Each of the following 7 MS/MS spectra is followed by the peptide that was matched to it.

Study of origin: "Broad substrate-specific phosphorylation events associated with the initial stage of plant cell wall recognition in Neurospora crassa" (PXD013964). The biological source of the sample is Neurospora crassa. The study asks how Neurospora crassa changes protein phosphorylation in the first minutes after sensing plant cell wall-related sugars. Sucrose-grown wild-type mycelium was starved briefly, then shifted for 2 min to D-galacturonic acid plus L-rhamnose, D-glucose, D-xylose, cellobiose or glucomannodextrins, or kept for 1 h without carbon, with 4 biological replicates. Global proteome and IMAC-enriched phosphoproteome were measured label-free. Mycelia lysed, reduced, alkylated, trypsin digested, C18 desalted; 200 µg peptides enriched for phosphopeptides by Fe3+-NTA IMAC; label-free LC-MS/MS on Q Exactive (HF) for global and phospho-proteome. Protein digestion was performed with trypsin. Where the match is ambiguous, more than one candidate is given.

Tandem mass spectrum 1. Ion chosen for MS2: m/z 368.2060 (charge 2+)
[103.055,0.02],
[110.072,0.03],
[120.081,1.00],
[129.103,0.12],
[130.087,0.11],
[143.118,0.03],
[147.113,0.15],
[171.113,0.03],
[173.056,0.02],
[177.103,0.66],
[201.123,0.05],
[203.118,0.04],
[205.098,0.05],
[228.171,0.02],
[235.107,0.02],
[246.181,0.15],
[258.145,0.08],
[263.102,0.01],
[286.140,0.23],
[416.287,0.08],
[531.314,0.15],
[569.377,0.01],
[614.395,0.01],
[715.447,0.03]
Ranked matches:
#1 GFDGLVK (confidence 98%)
Calculated monoisotopic mass: 734.3963 Da
Precursor mass error: +1.6 ppm
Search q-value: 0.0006
Protein's organism: Neurospora crassa
Order not shown by the fragments: G1-F2, G4-L5
Assigned peaks:
* 120.08 = imm(F)
* 177.10 = a2
* 286.14 = DGL internal
* 147.11 = y1
* 246.18 = y2
* 531.31 = y5
* 129.10 = y1-H2O
* 130.09 = y1-NH3
* 416.29 = y4
* 205.10 = b2
* 171.11 = GL internal
* 143.12 = GL-CO internal
* 173.06 = DG internal
* 228.17 = y2-H2O
* 235.11 = FD-CO internal
* 263.10 = FD internal

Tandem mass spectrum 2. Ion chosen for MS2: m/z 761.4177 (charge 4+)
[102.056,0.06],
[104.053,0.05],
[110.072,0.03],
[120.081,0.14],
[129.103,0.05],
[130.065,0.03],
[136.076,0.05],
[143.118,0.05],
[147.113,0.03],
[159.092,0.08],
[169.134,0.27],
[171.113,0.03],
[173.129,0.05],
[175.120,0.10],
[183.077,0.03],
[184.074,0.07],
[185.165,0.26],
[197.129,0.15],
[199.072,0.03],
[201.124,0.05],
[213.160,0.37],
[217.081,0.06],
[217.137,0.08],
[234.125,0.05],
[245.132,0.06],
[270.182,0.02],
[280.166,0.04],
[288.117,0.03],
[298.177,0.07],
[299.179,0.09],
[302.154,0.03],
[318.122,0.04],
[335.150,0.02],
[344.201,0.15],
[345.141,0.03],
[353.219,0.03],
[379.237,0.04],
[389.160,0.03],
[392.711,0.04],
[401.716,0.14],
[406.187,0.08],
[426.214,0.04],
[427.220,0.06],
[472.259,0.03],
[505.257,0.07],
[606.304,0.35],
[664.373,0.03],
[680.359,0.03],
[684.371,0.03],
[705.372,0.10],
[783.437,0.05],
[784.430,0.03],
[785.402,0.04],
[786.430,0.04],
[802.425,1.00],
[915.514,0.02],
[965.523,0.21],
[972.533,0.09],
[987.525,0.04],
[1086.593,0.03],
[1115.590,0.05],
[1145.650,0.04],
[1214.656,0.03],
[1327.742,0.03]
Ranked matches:
#1 VLMLGAGFVTRPTLDVLSEAGIPVTVAC(cam)R (confidence 90%)
Calculated monoisotopic mass: 3041.6406 Da
Precursor mass error: +0.4 ppm
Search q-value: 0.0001
Protein's organism: Neurospora crassa
Order not shown by the fragments: V1-L2, L4-R11, P12-D15, V16-A20
Assigned peaks:
* 802.43 = y7
* 213.16 = b2
* 606.30 = y5
* 169.13 = PV-CO internal
* 185.17 = a2
* 344.20 = b3
* 197.13 = PV internal
* 120.08 = imm(F)
* 401.72 = y7 2+
* 705.37 = y6
* 175.12 = y1
* 972.53 = y9
* 406.19 = y3
* 217.14 = LM-CO internal
* 505.26 = y4
* 298.18 = PVT internal
* 245.13 = LM internal
* 217.08 = SE internal
* 427.22 = PTLD internal
* 102.06 = imm(E)
* 104.05 = imm(M)
* 201.12 = VT internal
* 173.13 = VT-CO internal
* 143.12 = LG-CO internal
* 280.17 = PVT-H2O internal
* 785.40 = y7-NH3
* 392.71 = y7-H2O 2+
* 318.12 = y2-NH3
* 786.43 = b15 2+
* 1145.65 = b11
* 389.16 = y3-NH3
* 171.11 = LG internal
* 199.07 = SE-H2O internal
* 302.15 = MLG internal
* 345.14 = SEAG internal
* 288.12 = SEA internal
* 915.51 = y8
* 335.15 = y2

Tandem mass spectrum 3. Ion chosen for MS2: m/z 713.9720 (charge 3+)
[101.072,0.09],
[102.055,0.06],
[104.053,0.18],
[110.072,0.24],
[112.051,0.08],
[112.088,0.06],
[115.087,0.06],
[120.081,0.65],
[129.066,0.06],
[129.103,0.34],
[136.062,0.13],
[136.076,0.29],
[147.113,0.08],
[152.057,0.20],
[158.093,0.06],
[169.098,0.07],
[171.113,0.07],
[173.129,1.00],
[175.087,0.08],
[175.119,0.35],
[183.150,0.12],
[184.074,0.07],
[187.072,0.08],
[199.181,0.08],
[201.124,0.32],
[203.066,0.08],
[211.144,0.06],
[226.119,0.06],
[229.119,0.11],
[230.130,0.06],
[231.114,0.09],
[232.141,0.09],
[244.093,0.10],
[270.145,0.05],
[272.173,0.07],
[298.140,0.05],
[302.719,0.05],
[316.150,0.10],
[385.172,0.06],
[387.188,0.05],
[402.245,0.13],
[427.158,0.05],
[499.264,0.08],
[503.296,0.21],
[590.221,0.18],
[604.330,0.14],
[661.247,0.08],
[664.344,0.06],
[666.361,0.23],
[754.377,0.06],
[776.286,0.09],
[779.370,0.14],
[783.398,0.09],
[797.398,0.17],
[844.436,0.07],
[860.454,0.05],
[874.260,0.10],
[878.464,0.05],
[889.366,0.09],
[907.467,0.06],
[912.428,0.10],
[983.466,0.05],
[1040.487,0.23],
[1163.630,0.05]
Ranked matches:
#1 ADS(ph)GGGYADLLGADMYTGLGR (confidence 99%)
Calculated monoisotopic mass: 2138.8980 Da
Precursor mass error: -1.8 ppm
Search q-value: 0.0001
Protein's organism: Neurospora crassa
Order not shown by the fragments: A1-D2, S3-D9, G18-L19
Assigned peaks:
* 175.12 = y1
* 136.08 = imm(Y)
* 1040.49 = y10
* 666.36 = y6
* 503.30 = y5
* 590.22 = b7-H3PO4
* 104.05 = imm(M)
* 797.40 = y7
* 402.25 = y4
* 912.43 = y8
* 874.26 = b9
* 244.09 = GAD internal
* 232.14 = y2
* 889.37 = b10-H3PO4
* 776.29 = b9-H3PO4
* 187.07 = b2
* 112.09 = imm(R-NH3)
* 158.09 = y1-NH3
* 983.47 = y9
* 427.16 = b6-H3PO4

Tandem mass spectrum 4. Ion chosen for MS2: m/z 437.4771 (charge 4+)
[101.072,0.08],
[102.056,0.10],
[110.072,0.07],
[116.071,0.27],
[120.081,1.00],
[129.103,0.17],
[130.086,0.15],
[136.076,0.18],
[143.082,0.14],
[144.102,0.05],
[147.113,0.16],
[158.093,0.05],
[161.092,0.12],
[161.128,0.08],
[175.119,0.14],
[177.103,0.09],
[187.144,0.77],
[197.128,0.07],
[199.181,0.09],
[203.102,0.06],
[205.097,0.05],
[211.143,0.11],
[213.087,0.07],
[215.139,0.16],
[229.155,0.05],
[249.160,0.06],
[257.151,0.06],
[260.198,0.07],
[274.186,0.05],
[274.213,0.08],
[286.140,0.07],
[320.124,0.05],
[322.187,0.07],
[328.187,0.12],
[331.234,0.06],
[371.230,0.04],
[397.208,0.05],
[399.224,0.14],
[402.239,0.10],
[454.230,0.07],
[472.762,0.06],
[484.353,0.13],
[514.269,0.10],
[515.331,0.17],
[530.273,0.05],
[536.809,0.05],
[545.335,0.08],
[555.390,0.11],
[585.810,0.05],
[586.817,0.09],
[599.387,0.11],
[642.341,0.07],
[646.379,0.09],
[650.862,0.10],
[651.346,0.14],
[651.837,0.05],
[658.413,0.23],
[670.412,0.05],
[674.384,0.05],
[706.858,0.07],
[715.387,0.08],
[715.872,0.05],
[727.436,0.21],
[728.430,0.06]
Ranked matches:
#1 STEELDREIERLEK (confidence 90%)
Calculated monoisotopic mass: 1745.8796 Da
Precursor mass error: -0.2 ppm
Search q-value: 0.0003
Protein's organism: Neurospora crassa
Order not shown by the fragments: S1-E3, L5-D6, R7-I9, R11-E13
Assigned peaks:
* 129.10 = y1-H2O
* 147.11 = y1
* 130.09 = y1-NH3
* 161.09 = a2
* 650.86 = y10 2+
* 102.06 = imm(E)
* 715.39 = y11 2+
* 545.34 = y4
* 536.81 = y8 2+
* 674.38 = y5
* 585.81 = y9-NH3 2+
* 371.23 = y3-H2O

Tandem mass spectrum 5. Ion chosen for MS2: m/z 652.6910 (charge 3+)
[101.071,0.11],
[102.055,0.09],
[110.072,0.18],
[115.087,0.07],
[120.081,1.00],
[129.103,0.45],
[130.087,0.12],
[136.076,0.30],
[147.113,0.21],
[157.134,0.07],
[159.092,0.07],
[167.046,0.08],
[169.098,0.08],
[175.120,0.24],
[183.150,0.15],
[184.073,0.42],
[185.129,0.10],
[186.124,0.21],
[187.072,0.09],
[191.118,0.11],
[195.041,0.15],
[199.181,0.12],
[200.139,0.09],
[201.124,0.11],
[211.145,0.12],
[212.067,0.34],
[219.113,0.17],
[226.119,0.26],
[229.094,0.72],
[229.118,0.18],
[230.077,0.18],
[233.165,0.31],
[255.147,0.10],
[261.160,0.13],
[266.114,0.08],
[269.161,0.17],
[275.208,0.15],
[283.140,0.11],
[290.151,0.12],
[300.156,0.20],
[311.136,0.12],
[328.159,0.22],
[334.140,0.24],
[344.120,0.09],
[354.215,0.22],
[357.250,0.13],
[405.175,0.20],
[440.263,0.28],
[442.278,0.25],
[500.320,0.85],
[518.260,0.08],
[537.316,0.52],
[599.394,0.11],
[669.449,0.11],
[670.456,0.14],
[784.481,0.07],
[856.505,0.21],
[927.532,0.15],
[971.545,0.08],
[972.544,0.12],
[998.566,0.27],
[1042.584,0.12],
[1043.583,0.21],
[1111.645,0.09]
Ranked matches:
#1 NNVLDAFAIAAEQVPQKK (confidence 99%)
Calculated monoisotopic mass: 1955.0476 Da
Precursor mass error: +1.8 ppm
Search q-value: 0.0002
Protein's organism: Neurospora crassa
Order not shown by the fragments: L4-A8, E12-Q13, P15-Q16
Assigned peaks:
* 120.08 = imm(F)
* 500.32 = y4
* 229.09 = b2
* 129.10 = y1-H2O
* 212.07 = b2-NH3
* 998.57 = y9
* 334.14 = DAF internal
* 354.22 = PQK internal
* 328.16 = b3
* 147.11 = y1
* 856.51 = y7
* 405.18 = DAFA internal
* 300.16 = LDA internal
* 275.21 = y2
* 927.53 = y8
* 130.09 = y1-NH3
* 290.15 = AFA internal
* 311.14 = b3-NH3
* 599.39 = y5
* 101.07 = imm(Q)
* 102.06 = imm(E)
* 1111.65 = y10

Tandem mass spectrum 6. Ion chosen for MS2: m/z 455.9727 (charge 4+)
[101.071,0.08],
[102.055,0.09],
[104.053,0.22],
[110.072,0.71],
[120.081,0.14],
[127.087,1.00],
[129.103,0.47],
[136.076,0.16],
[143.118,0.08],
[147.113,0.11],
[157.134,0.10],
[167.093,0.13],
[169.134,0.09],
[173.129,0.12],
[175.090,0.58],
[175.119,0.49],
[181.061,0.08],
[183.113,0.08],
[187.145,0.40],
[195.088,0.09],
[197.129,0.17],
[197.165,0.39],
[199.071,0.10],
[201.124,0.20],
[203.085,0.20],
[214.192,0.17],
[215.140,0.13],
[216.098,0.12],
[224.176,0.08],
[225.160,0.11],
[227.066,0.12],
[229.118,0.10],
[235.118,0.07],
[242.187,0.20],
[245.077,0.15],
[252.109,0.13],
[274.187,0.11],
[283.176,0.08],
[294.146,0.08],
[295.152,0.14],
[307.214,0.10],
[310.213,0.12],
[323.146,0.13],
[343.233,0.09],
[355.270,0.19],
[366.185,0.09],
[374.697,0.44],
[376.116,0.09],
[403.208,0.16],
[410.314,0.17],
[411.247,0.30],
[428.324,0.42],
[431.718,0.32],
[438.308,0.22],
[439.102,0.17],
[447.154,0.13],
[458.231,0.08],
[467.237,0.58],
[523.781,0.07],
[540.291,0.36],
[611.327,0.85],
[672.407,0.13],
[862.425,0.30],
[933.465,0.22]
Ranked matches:
#1 AMEDLNTLAGGHAEHVR (confidence 99%)
Calculated monoisotopic mass: 1819.8635 Da
Precursor mass error: -1.0 ppm
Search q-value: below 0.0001
Protein's organism: Neurospora crassa
Order not shown by the fragments: A1-M2, E3-D4, L5-T7
Assigned peaks:
* 611.33 = y5
* 110.07 = imm(H)
* 175.09 = a2
* 467.24 = y9 2+
* 175.12 = y1
* 374.70 = y6 2+
* 187.15 = TL-CO internal
* 540.29 = y4
* 431.72 = y8 2+
* 862.43 = y8
* 411.25 = y3
* 933.47 = y9
* 104.05 = imm(M)
* 201.12 = DL-CO internal
* 203.09 = b2
* 197.13 = TL-H2O internal
* 403.21 = y7 2+
* 245.08 = ED internal
* 215.14 = TL internal
* 167.09 = GH-CO internal
* 447.15 = b4
* 323.15 = AGGH internal
* 252.11 = GGH internal
* 227.07 = ED-H2O internal
* 216.10 = NT internal
* 274.19 = y2
* 229.12 = DL internal
* 376.12 = MED internal
* 366.19 = y6-NH3 2+
* 195.09 = GH internal
* 102.06 = imm(E)
* 458.23 = y9-H2O 2+
* 523.78 = y10 2+

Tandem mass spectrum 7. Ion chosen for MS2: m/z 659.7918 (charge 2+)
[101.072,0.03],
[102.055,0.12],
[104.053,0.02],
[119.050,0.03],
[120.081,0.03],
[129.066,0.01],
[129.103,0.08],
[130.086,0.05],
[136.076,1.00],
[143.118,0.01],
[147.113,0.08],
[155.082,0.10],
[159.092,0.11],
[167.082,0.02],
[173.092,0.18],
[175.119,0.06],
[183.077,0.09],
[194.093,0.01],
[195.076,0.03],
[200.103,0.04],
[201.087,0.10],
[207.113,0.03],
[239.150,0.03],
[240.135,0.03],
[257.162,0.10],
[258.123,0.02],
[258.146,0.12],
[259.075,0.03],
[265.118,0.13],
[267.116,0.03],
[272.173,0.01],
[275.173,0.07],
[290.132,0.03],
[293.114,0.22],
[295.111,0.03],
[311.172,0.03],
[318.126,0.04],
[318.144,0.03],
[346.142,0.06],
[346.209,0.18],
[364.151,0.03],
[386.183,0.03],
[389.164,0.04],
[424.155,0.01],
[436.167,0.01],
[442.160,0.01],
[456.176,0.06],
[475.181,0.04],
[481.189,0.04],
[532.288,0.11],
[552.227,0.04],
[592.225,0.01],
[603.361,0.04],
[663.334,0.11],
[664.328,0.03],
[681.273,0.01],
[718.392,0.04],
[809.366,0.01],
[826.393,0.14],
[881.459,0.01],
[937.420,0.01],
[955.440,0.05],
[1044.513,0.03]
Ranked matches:
#1 EAYEYMWAQK (confidence 99%)
Calculated monoisotopic mass: 1317.5700 Da
Precursor mass error: -0.7 ppm
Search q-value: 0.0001
Protein's organism: Neurospora crassa
Order not shown by the fragments: E1-A2
Assigned peaks:
* 136.08 = imm(Y)
* 293.11 = YE internal
* 346.21 = y3
* 173.09 = a2
* 826.39 = y6
* 265.12 = YE-CO internal
* 258.15 = y2-NH3
* 102.06 = a1
* 532.29 = y4
* 663.33 = y5
* 159.09 = imm(W)
* 257.16 = y2-H2O
* 201.09 = b2
* 183.08 = b2-H2O
* 147.11 = y1
* 129.10 = y1-H2O
* 275.17 = y2
* 346.14 = b3-H2O
* 456.18 = YEY internal
* 130.09 = y1-NH3
* 955.44 = y7
* 200.10 = AQ internal
* 481.19 = YMW internal
* 552.23 = YMWA internal
* 475.18 = b4-H2O
* 318.13 = MW internal
* 389.16 = MWA internal
* 386.18 = WAQ internal
* 101.07 = imm(Q)
* 364.15 = b3
* 267.12 = YM-CO internal
* 290.13 = MW-CO internal
* 295.11 = YM internal
* 258.12 = WA internal
* 104.05 = imm(M)
* 937.42 = y7-H2O
* 424.16 = EYM internal
* 809.37 = y6-NH3